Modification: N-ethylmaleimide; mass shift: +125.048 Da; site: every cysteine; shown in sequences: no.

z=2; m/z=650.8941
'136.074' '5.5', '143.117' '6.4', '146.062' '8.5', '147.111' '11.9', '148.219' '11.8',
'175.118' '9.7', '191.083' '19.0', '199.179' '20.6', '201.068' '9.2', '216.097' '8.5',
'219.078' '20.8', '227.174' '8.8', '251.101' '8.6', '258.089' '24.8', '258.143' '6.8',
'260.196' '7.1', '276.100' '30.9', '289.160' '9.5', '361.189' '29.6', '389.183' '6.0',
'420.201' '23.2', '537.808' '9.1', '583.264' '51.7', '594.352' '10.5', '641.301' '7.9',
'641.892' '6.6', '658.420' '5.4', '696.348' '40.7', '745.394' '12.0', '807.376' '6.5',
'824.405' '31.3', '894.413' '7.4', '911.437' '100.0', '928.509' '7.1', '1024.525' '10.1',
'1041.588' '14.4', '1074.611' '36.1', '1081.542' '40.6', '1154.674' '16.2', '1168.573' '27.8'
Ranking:
1. ILSTIDRELLK (strong)
2. ILSTLDRELLK (very weak)
Modified residues: none | Chemical formula: C58H105N15O18 | Mass error: -2.0 ppm | Intensity explained: 21% | Bond coverage: 6 of 10 | Observed mass: 1299.774 Da
Matched peaks (first sequence):
'136.074' '5.5' <n/a>, '143.117' '6.4' <n/a>, '146.062' '8.5' <n/a>, '147.111' '11.9' <y1>, '148.219' '11.8' <n/a>,
'175.118' '9.7' <n/a>, '191.083' '19.0' <n/a>, '199.179' '20.6' <a2>, '201.068' '9.2' <n/a>, '216.097' '8.5' <n/a>,
'219.078' '20.8' <n/a>, '227.174' '8.8' <b2>, '251.101' '8.6' <n/a>, '258.089' '24.8' <n/a>, '258.143' '6.8' <n/a>,
'260.196' '7.1' <y2>, '276.100' '30.9' <n/a>, '289.160' '9.5' <n/a>, '361.189' '29.6' <n/a>, '389.183' '6.0' <n/a>,
'420.201' '23.2' <n/a>, '537.808' '9.1' <y9++>, '583.264' '51.7' <n/a>, '594.352' '10.5' <y10++>, '641.301' '7.9' <n/a>,
'641.892' '6.6' <precursor-H2O++>, '658.420' '5.4' <y5>, '696.348' '40.7' <n/a>, '745.394' '12.0' <n/a>, '807.376' '6.5' <n/a>,
'824.405' '31.3' <n/a>, '894.413' '7.4' <n/a>, '911.437' '100.0' <n/a>, '928.509' '7.1' <b8>, '1024.525' '10.1' <n/a>,
'1041.588' '14.4' <b9>, '1074.611' '36.1' <y9>, '1081.542' '40.6' <n/a>, '1154.674' '16.2' <b10>, '1168.573' '27.8' <n/a>

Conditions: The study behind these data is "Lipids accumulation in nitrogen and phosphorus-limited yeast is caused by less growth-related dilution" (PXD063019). Species in the dataset: Yarrowia lipolytica and Rhodotorula toruloides. The sample: strain: IFO0880; material: cells; method: label-free data-dependent acquisition, Orbitrap Fusion Lumos. Protease for the digest: trypsin. The spectra were recorded with HCD fragmentation.